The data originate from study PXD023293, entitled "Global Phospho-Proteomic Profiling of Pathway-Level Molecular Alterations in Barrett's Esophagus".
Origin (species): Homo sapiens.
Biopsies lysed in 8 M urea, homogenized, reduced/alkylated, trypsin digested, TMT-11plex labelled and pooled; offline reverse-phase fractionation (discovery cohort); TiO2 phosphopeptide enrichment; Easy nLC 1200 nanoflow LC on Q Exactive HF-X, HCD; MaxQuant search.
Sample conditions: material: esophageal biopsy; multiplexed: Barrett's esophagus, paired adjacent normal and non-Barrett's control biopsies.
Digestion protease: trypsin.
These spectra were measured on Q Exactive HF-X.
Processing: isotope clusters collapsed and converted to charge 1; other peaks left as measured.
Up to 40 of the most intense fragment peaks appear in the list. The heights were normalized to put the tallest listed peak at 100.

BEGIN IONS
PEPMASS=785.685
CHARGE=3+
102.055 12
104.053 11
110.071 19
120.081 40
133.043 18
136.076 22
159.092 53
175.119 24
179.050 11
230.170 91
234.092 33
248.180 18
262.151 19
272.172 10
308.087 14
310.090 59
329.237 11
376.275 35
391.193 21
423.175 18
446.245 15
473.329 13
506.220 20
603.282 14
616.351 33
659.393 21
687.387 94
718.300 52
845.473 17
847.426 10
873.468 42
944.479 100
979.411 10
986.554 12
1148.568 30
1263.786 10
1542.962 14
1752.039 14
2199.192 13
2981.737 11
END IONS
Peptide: [TMT6plex]-TDLGAWLC[Carbamidomethyl]DDNFPDDESR
ID confidence: high
Modifications: a TMT 6/10/11-plex tag on the N-terminus and carbamidomethylation on C8
Formula: C97[13C]4H148N25[15N]O37S
Calculated mass: 2354.0324 Da
Bonds covered: 11 of 17
Protein match: E3 ubiquitin-protein ligase HECTD1 (HECTD1, Q9ULT8)
Protein positions: 2188-2205
Organism: Homo sapiens
Observed mass: 2354.033 Da
Explained peaks:
b5: 687.39
tag ion: 230.17
imm. W: 159.09
y6: 718.30
b6: 873.47
imm. F: 120.08
b4: 616.35
y1: 175.12
y3: 391.19
a5: 659.39
y4: 506.22
y2: 262.15
imm. C(cam): 133.04
a6: 845.47
b2: 446.25
imm. E: 102.06
b7: 986.55
y8: 979.41